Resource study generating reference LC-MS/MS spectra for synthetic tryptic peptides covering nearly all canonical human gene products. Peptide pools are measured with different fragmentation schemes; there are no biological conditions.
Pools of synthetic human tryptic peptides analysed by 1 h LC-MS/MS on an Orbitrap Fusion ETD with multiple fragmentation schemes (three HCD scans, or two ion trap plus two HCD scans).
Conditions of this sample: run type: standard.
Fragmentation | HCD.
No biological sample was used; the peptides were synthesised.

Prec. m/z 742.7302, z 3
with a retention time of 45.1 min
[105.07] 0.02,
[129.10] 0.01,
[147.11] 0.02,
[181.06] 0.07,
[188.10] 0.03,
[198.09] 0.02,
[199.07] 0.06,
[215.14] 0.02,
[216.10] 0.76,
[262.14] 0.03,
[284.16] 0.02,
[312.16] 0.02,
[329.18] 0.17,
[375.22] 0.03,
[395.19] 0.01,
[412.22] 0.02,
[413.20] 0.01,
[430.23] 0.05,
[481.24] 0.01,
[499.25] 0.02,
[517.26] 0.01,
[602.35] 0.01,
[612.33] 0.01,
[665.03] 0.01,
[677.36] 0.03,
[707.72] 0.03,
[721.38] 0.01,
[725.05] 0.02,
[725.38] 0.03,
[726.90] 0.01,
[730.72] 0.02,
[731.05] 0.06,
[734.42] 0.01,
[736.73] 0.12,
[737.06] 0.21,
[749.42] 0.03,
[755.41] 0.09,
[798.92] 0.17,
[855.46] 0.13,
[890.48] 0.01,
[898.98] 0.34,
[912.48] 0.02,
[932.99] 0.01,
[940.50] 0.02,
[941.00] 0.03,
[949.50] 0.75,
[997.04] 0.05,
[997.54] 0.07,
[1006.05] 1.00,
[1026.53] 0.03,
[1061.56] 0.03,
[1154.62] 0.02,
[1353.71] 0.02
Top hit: SQLTSLSGVAQKNYFNILDK (confidence 99%)
PTMs: none
Molecular formula: C99H160N26O32
Monoisotopic mass: 2225.1692 Da
Error: -0.2 ppm
Cleavages seen: 16 of 19
Peak labels: 129.10 (y1-H2O+), 147.11 (y1+), 188.10 (a2+), 198.09 (b2-H2O+), 199.07 (b2-NH3+), 215.14 (int(LT)), 216.10 (b2+), 262.14 (y2+), 312.16 (b3-NH3+), 329.18 (b3+), 375.22 (y3+), 412.22 (b4-H2O+), 413.20 (b4-NH3+), 430.23 (b4+), 499.25 (b5-H2O+), 517.26 (b5+), 602.35 (y5+), 612.33 (b6-H2O+), 677.36 (y11++), 726.90 (y12++), 736.73 (precursor-H2O+++), 737.06 (precursor-NH3+++), 749.42 (y6+), 755.41 (y13++), 798.92 (y14++), 855.46 (y15++), 898.98 (y16++), 912.48 (y7+), 940.50 (y17-H2O++), 941.00 (y17-NH3++), 949.50 (y17++), 997.04 (y18-H2O++), 997.54 (y18-NH3++), 1006.05 (y18++), 1026.53 (y8+), 1061.56 (y19-NH3++), 1154.62 (y9+), 1353.71 (y11+)